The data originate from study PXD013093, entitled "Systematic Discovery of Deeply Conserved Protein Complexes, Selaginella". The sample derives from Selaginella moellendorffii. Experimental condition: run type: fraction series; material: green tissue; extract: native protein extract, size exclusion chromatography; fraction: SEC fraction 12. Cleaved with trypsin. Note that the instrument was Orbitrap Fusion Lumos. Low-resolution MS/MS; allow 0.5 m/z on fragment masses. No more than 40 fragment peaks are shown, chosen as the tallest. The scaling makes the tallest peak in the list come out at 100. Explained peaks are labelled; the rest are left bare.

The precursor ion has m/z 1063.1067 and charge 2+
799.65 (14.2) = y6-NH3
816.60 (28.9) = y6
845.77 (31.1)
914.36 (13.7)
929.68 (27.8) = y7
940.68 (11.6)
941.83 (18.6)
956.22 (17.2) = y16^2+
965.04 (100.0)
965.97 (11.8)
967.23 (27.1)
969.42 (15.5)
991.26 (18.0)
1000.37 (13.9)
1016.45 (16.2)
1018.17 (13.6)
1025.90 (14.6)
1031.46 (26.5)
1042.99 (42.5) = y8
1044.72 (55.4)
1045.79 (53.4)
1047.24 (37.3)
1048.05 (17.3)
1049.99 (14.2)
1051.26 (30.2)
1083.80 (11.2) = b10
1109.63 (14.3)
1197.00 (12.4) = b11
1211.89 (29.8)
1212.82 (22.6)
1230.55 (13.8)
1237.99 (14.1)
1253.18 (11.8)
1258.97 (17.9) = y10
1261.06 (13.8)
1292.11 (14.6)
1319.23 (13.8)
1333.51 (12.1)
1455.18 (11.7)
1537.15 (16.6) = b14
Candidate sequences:
1. TIILLNQATDIINLWQQK (prob. 90%)
Molecular formula: C97H161N25O28
Precursor mass error: +2.1 ppm
Precursor neutral mass: 2124.199 Da
Residues the ladder does not order: T1-I2, I3-A8, T9-D10, N13-L14, W15-K18